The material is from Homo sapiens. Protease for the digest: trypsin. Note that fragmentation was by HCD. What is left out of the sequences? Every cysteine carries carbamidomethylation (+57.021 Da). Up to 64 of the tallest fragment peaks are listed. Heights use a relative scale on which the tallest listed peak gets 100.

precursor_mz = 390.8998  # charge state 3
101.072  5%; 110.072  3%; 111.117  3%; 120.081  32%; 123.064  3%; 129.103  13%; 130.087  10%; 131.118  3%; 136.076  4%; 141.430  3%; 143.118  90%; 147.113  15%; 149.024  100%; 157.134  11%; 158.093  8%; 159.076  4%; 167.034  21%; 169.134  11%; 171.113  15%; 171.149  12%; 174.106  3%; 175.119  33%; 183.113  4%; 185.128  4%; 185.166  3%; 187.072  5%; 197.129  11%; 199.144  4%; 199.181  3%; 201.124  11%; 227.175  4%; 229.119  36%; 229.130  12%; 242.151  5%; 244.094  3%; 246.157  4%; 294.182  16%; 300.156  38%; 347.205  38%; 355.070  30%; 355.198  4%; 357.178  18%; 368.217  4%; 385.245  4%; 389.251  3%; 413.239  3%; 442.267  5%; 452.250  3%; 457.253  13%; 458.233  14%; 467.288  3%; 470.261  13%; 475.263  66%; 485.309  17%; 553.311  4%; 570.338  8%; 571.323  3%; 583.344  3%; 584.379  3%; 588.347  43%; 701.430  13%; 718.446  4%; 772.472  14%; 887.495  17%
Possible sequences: {"GILDALLQTAR": "99%"}
Chemical formula: C51H91N15O16 | Mass error: +0.6 ppm | Share of listed intensity explained: 60% | Bond coverage: 9 of 10 | Species: Homo sapiens | Residues the ladder does not order: G1-I2
Fragment ions:
* 101.07 = immonium Q
* 143.12 = a_2
* 157.13 = internal AL-28
* 158.09 = y_1-17
* 159.08 = internal DA-28
* 171.11 = b_2
* 174.11 = y_3^2
* 175.12 = y_1
* 185.13 = internal AL
* 187.07 = internal DA
* 199.18 = internal IL-28
* 201.12 = internal LD-28
* 227.18 = internal IL
* 229.12 = internal LD
* 229.13 = y_2-17
* 242.15 = internal LQ
* 246.16 = y_2
* 300.16 = internal LDA
* 347.21 = y_3
* 413.24 = internal ILDA
* 442.27 = a_5
* 452.25 = b_5-18
* 457.25 = y_4-18
* 458.23 = y_4-17
* 470.26 = b_5
* 475.26 = y_4
* 570.34 = y_5-18
* 571.32 = y_5-17
* 583.34 = b_6
* 588.35 = y_5
* 701.43 = y_6
* 772.47 = y_7
* 887.50 = y_8